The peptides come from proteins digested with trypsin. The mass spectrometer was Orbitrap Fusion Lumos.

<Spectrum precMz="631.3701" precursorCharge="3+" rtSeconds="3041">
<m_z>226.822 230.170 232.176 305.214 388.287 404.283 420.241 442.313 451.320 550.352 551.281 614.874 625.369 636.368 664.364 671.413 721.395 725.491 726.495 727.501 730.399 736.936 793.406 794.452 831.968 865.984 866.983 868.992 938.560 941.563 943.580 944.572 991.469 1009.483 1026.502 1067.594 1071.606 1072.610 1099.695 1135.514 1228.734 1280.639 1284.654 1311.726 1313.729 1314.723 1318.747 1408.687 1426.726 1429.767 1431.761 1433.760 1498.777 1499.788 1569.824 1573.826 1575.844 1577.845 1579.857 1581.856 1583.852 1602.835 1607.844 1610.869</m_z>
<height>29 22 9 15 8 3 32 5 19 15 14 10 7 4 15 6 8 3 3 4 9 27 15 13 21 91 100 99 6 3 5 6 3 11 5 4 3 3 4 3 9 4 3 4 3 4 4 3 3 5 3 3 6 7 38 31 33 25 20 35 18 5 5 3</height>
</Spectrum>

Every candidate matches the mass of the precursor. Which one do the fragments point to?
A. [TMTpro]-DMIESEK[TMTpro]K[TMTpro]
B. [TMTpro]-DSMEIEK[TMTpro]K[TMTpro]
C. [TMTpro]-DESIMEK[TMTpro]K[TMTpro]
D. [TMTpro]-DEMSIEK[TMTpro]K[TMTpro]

Candidate A.

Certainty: secure
Identified fragments:
* 305.21 = intact tag
* 420.24 = b1
* 442.31 = y2^2
* 451.32 = y1
* 550.35 = y4^2
* 551.28 = b2
* 614.87 = y5^2
* 625.37 = p-18^3
* 636.37 = a3
* 664.36 = b3
* 671.41 = y6^2
* 721.40 = b7^2
* 736.94 = y7^2
* 793.41 = b4
* 991.47 = b6-18
* 1009.48 = b6
* 1099.70 = y4
* 1228.73 = y5